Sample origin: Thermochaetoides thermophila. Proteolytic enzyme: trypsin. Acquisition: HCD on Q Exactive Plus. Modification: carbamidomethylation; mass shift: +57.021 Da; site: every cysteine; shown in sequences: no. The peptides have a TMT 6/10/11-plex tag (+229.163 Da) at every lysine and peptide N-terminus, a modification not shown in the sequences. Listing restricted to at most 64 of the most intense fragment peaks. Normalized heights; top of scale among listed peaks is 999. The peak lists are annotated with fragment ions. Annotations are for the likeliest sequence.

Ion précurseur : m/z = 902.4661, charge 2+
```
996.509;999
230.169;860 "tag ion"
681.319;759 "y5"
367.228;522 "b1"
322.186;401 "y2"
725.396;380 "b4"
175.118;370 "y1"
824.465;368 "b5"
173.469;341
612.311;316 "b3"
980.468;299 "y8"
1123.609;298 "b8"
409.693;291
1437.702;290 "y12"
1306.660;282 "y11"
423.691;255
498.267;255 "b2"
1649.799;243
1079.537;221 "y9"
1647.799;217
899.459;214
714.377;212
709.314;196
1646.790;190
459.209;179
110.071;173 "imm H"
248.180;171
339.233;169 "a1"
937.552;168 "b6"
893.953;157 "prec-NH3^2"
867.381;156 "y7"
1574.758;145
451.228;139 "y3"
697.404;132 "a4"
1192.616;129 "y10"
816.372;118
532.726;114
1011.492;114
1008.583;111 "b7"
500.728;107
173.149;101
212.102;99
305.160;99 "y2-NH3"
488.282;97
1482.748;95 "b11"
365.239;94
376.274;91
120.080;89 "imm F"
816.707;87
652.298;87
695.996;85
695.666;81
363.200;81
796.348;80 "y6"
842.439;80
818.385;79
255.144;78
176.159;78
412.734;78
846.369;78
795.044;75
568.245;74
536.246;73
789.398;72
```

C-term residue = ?
R, arginine.

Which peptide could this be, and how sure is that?
HMNLVLADTEEFR (99%)

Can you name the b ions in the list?
b1, b2, b3, b4, b5, b6, b7, b8 and b11.

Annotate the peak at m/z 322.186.
The ion observed at m/z 322.186 is y2. It represents the last 2 residues (FR), charge 1+.

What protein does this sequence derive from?
Sm protein B (CTHT_0072980, G0SHQ3, Chaetomium thermophilum), residues 39 to 51.